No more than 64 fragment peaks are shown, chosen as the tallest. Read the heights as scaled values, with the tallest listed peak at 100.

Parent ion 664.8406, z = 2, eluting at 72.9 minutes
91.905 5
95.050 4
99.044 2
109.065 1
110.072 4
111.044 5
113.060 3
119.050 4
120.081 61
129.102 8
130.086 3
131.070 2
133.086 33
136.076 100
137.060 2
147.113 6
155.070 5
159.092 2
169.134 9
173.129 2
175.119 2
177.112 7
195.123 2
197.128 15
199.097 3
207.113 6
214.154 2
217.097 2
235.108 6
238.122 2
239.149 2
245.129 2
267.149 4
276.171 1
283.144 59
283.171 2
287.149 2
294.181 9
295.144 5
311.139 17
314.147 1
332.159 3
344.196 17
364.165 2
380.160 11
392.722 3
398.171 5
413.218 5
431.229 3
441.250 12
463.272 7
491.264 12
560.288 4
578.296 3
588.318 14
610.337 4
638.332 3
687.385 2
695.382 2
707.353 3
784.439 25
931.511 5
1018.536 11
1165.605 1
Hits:
  YFSFPVFFFK (prob. 0.99)
PTMs: none | Theoretical neutral mass: 1327.6641 Da | Intensity explained: 77% | Backbone bonds with an ion: 9 of 9 | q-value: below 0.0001 | Protein: Dual serine/threonine and tyrosine protein kinase (DSTYK, Q6XUX3) | Protein positions: 271-280 | Neutral mass: 1327.667 Da | Order taken from the database: none
Identified fragments: 120.081 is imm F, 129.102 is y1-H2O, 130.086 is y1-NH3, 136.076 is imm Y, 147.113 is y1, 169.134 is internal PV-CO, 197.128 is internal PV, 207.113 is internal FS-CO, 217.097 is internal FS-H2O, 235.108 is internal FS, 245.129 is internal FP, 267.149 is internal FF-CO, 276.171 is y2-H2O, 283.144 is a2, 294.181 is y2, 295.144 is internal FF, 311.139 is b2, 314.147 is internal SFP-H2O, 332.159 is internal SFP, 344.196 is y5++, 380.160 is b3-H2O, 392.722 is y6++, 398.171 is b3, 431.229 is internal SFPV, 441.250 is y3, 491.264 is internal FPVF, 588.318 is y4, 638.332 is internal PVFFF, 687.385 is y5, 784.439 is y6, 931.511 is y7, 1018.536 is y8, 1165.605 is y9

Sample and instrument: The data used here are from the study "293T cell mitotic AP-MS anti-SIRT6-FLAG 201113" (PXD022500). Sample: Homo sapiens. Sample details: strain: HEK293T; material: cells; treatment: paclitaxel (mitotic arrest); time: mitosis; medium: DMEM with 10% fetal bovine serum; extract: anti-FLAG immunoprecipitation, in-gel digest. The proteins underwent trypsin digestion. Spectra were acquired by HCD fragmentation; the instrument was Q Exactive HF.